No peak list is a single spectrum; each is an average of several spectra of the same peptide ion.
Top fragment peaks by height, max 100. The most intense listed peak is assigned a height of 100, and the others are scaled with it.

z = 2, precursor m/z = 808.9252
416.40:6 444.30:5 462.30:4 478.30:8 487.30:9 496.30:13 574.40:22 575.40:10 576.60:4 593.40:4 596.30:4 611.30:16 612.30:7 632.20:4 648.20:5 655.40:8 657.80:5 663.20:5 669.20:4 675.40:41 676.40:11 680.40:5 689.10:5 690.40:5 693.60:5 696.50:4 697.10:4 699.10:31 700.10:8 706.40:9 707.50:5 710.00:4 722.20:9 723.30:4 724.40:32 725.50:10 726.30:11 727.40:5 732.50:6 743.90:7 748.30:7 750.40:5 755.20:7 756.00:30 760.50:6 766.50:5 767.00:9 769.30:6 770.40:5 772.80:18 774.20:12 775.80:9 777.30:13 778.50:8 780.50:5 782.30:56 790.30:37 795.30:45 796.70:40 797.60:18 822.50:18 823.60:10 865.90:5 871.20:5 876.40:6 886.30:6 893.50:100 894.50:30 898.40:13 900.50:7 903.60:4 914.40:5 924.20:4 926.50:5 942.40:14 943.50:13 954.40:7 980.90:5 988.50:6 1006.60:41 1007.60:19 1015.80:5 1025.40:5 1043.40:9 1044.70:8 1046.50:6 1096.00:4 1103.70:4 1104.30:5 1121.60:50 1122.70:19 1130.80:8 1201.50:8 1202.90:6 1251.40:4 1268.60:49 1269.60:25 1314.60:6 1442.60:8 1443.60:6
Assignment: GYKFDIAFTSALQR
Confidence in the match: high
Theoretical neutral mass: 1615.8358 Da
Matched intensity: 54%
Cleavages seen: 11 of 13
Protein's organism: Schizosaccharomyces pombe
Annotated peaks: 893.50 is y8; 1121.60 is y10; 1268.60 is y11; 795.30 is b7; 1006.60 is y9; 675.40 is y6; 724.40 is b6; 699.10 is y12(2+); 894.50 is y8 13C; 1269.60 is y11 13C; 574.40 is y5; 1122.70 is y10 13C; 1007.60 is y9 13C; 822.50 is y7; 611.30 is b5; 942.40 is b8; 496.30 is b4; 676.40 is y6 13C; 725.50 is b6 13C; 575.40 is y5 13C; 823.60 is y7 13C; 1043.40 is b9; 487.30 is y4; 706.40 is b6-H2O; 478.30 is b4-H2O; 1201.50 is b11; 612.30 is b5 13C; 416.40 is y3; 988.50 is y9-H2O; 1314.60 is b12; 1103.70 is y10-H2O

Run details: The sample is from Schizosaccharomyces pombe. Fragmentation was carried out by CID. Fragment m/z values are accurate only to about 0.5.